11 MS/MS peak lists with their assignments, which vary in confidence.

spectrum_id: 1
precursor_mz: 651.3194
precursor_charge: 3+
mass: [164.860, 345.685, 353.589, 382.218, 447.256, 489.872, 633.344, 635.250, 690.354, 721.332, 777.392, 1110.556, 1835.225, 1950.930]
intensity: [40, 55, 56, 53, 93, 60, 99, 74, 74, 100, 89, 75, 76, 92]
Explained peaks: nothing assigned
Putative peptide: none found

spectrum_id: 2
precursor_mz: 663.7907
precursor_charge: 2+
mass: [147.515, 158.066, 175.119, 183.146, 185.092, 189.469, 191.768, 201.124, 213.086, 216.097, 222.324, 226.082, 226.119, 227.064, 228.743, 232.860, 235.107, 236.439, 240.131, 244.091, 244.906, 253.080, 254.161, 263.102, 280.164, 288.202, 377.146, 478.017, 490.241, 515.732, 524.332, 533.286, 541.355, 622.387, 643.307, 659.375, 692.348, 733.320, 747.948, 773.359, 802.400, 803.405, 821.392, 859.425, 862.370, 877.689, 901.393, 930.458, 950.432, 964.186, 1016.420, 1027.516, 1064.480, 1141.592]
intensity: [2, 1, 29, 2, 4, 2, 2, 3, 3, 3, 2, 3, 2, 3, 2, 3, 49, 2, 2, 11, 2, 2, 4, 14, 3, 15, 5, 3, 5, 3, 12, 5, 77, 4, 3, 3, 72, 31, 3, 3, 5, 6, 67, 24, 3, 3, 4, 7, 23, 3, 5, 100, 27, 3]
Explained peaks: y1 at 175.119 | y2 at 288.202 | y4 at 541.355 | y5 at 692.348 | y6 at 821.392 | y7 at 950.432 | y8 at 1064.480 | b2 at 263.102 | b3 at 377.146 | y4-NH3 at 524.332 | a2 at 235.107 | internal NE-CO at 216.097 | internal NE-H2O at 226.082 | internal NE at 244.091 | internal PR at 254.161
Putative peptide: DFNEEC(+47.98)PRLR
Reliability: probable
Other candidates: none found
Chemical formula: C53H83N17O21S | Error: -0.1 ppm | Protein's organism: Homo sapiens | Stretches of unproven order: D1-F2, P7-R8

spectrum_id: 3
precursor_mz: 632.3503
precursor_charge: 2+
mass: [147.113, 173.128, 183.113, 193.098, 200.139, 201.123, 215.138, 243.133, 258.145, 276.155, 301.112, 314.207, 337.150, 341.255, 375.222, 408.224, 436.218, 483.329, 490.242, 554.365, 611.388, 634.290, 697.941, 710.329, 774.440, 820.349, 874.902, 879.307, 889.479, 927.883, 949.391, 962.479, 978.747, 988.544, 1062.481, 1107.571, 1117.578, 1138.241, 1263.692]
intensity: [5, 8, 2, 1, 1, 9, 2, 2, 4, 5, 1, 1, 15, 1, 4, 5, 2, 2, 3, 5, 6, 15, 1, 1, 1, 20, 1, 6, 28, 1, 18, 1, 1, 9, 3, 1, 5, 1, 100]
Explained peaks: y1 at 147.113 | y2 at 276.155 | y3 at 375.222 | y4 at 490.242 | y6 at 710.329 | y11 at 1107.571 | b3 at 341.255 | b5 at 483.329 | b6 at 554.365 | b7 at 611.388 | b8 at 774.440 | b9 at 889.479 | b10 at 988.544 | b11 at 1117.578 | y2-H2O at 258.145 | p at 1263.692
Putative peptide: K(+28.03)ALAAAGYDVEK
Reliability: uncertain
Other candidates: (+28.03)-KALAAAGYDVEK (outside chance)
These differ only in where the modification sits.

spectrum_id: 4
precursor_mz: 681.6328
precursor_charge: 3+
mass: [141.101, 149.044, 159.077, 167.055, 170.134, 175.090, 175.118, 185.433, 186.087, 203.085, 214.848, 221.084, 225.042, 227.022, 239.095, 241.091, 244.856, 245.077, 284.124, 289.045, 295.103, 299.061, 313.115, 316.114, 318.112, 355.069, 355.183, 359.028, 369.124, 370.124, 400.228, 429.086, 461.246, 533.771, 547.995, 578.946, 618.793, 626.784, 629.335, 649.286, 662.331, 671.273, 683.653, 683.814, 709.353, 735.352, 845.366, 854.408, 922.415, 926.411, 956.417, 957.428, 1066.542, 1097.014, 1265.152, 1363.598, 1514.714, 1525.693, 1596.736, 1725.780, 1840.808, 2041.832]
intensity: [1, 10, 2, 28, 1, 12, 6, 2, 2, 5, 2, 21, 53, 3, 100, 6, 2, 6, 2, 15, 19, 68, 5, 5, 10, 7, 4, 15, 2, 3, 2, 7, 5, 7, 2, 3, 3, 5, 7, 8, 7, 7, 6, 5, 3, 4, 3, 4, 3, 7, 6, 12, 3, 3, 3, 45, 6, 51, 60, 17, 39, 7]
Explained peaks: y1 at 175.118 | y9 at 1066.542 | y9++ at 533.771 | y14 at 1525.693 | y15 at 1596.736 | y16 at 1725.780 | y17 at 1840.808 | y18++ at 956.417 | b2 at 203.085 | b3 at 318.112 | a2 at 175.090 | internal ADE at 316.114
Putative peptide: MADEAGSEADHEGTHSTK(+14.02)R
Reliability: outside chance
Other candidates: MADEAGSEADHE(+14.02)GTHSTKR (outside chance)
These differ only in where the modification sits.

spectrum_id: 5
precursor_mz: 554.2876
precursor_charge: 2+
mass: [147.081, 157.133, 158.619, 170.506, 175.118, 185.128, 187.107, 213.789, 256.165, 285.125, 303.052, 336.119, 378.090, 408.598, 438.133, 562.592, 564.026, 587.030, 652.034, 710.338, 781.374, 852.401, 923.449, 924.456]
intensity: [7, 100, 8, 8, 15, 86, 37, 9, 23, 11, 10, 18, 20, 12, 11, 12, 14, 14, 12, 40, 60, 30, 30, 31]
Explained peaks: nothing assigned
Putative peptide: no confident match

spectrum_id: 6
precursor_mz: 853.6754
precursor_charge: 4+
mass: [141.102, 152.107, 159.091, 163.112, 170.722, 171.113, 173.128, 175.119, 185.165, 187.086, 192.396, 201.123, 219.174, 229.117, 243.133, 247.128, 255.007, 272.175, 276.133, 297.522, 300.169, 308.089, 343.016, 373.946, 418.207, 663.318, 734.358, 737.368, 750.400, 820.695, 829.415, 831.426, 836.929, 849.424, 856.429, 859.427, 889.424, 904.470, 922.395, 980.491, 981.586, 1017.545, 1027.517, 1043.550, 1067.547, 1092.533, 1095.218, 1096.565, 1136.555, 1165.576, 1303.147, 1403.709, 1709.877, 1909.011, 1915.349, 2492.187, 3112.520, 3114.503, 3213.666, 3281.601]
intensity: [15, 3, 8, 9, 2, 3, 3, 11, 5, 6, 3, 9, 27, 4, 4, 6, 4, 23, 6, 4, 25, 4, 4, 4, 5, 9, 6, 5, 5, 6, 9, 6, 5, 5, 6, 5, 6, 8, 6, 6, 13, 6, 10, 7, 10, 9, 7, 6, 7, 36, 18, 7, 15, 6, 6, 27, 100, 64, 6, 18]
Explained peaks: y1 at 175.119 | y6 at 663.318 | y7 at 734.358 | y9 at 904.470 | y10 at 1017.545 | y22 at 2492.187 | y23++ at 1303.147 | y28 at 3112.520 | b2 at 300.169 | b25++ at 1403.709 | y29-NH3 at 3281.601 | a2 at 272.175 | p-NH3++++ at 849.424 | internal LG at 171.113 | internal SL-CO at 173.128 | internal SL at 201.123 | internal DL at 229.117 | imm(W) at 159.091
Putative peptide: LWSGYSLLYFE(+14.02)GQEK(+14.02)AHNQDLGLAGSC(+57.02)LAR
Reliability: outside chance
Other candidates: LWSGYSLLYFEGQE(+14.02)K(+14.02)AHNQDLGLAGSC(+57.02)LAR (outside chance); LWSGYSLLYFEGQEK(+14.02)AHNQD(+14.02)LGLAGSC(+57.02)LAR (outside chance)
These differ only in where the modification sits.

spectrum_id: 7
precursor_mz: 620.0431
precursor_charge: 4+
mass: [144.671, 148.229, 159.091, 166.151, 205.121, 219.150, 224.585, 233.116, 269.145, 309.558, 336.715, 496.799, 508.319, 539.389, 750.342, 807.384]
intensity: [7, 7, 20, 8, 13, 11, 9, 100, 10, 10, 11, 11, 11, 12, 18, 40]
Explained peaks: nothing assigned
Putative peptide: no confident match

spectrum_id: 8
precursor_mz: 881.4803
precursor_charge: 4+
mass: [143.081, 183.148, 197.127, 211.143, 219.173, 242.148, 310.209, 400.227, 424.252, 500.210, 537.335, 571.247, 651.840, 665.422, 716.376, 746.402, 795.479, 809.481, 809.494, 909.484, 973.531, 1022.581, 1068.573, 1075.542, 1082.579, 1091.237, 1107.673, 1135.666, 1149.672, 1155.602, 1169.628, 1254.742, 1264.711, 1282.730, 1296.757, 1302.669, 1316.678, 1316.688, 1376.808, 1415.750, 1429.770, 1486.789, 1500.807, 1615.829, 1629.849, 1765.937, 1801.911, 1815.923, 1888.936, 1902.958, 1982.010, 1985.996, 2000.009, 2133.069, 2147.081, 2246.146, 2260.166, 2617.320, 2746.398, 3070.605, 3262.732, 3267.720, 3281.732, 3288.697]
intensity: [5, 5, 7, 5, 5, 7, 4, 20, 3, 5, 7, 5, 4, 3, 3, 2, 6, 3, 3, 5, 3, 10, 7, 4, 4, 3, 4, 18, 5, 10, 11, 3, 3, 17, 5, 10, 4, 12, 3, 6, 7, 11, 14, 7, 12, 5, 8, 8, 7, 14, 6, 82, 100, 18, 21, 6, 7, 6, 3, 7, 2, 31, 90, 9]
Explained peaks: nothing assigned
Putative peptide: none found

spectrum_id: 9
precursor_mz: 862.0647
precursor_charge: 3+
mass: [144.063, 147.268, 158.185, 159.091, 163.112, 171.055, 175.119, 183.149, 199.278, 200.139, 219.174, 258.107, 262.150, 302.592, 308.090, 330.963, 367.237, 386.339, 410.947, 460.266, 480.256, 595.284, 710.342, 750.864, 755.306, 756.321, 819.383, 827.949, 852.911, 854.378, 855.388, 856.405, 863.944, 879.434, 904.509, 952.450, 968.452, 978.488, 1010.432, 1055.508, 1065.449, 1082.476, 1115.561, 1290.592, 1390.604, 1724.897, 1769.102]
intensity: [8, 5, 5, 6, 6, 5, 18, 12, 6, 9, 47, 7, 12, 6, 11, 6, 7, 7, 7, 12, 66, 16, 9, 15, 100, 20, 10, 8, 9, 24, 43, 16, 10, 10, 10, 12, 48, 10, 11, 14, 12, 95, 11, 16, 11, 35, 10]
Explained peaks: y1 at 175.119 | y2 at 262.150 | y4 at 480.256 | y5 at 595.284 | y6 at 755.306 | y7 at 854.378 | y9 at 1082.476 | b9 at 1115.561 | y9-NH3 at 1065.449
Putative peptide: KFSTM(+15.99)PFLFC(+57.02)NINNVC(+57.02)N(+0.98)FASR
Reliability: favoured
Other candidates: KFSTMP(+15.99)FLFC(+57.02)NINNVC(+57.02)N(+0.98)FASR (outside chance)
These differ only in where the modification sits.
Protein's organism: Homo sapiens

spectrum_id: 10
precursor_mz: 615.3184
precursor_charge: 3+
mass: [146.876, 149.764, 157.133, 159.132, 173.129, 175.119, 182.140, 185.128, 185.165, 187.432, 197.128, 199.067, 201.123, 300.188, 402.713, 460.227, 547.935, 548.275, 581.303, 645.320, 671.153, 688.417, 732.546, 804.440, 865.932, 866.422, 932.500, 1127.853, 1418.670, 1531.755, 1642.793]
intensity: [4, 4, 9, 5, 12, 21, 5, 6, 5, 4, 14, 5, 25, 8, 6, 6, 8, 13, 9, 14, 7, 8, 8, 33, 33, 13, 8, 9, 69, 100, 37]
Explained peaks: y1 at 175.119 | y6++ at 402.713 | y7++ at 460.227 | y10++ at 645.320 | y11 at 1418.670 | y12 at 1531.755 | y14++ at 865.932 | b2 at 185.128 | y13-NH3 at 1642.793 | a2 at 157.133
Putative peptide: IAQLEEQLDNE(+14.02)TK(+14.02)ER
Reliability: outside chance
Other candidates: IAQLEEQLDNETK(+14.02)E(+14.02)R (outside chance); IAQLEEQLDNE(+14.02)TKE(+14.02)R (outside chance)
These differ only in where the modification sits.

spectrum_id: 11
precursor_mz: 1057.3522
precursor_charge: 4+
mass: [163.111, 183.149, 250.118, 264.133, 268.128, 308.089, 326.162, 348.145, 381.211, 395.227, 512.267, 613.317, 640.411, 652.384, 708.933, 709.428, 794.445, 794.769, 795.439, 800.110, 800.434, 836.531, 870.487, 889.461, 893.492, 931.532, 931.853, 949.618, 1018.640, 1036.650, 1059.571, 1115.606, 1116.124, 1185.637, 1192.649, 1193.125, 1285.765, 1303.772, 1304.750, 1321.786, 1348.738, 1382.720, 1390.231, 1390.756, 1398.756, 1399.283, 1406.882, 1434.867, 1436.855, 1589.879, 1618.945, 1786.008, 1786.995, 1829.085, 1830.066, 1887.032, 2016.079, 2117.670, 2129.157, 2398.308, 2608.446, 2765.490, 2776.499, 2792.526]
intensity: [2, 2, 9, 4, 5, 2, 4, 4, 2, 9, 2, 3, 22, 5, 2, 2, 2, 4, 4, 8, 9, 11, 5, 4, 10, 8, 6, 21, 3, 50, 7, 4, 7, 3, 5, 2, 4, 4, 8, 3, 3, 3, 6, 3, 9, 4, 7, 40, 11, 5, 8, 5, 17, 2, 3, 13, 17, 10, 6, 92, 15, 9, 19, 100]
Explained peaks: y13 at 1589.879 | y13++ at 795.439 | y15 at 1786.008 | y15++ at 893.492 | y16 at 1887.032 | y17 at 2016.079 | y18 at 2129.157 | y19++ at 1115.606 | y21 at 2398.308 | y21+++ at 800.110 | y23 at 2608.446 | y25 at 2792.526 | y25+++ at 931.532 | b6 at 640.411 | b8 at 836.531 | b9 at 949.618 | b10 at 1036.650 | b13 at 1321.786 | b14 at 1434.867 | b16 at 1618.945 | b18 at 1829.085 | b10-H2O at 1018.640 | b13-H2O at 1303.772 | b13-H2O++ at 652.384 | b14-H2O++ at 708.933 | b14-NH3++ at 709.428 | internal LPSP at 395.227 | internal PATLE at 512.267 | internal PATLET at 613.317
Putative peptide: RLGSLLPVLSPTSLPSPLPATLETPVPAFLK(+14.02)NQE(+14.02)FLQAR
Reliability: outside chance
Other candidates: none found

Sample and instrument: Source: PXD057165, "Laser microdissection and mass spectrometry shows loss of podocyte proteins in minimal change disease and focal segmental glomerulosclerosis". Taxon: Homo sapiens. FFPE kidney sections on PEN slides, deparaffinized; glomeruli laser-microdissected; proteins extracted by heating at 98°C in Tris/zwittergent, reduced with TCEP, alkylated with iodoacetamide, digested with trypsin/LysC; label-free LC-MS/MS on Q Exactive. Protease used: trypsin. Instrument used: Q Exactive.